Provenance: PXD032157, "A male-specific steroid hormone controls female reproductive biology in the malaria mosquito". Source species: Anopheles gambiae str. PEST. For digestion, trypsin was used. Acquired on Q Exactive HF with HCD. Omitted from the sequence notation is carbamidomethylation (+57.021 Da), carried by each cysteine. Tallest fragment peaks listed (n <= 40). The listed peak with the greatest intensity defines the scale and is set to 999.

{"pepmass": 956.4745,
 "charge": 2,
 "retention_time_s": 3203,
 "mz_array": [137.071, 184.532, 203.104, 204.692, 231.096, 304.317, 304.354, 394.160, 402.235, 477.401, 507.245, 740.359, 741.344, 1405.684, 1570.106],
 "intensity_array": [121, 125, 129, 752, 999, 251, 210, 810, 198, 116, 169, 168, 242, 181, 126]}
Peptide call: SE[Methyl]YILDDSTAICKPASK
Confidence in the match: tentative, 40%
Fragment matches:
ion	m/z
a2	203.104
b2	231.096
b3	394.160
y4	402.235
b4	507.245
y13	1405.684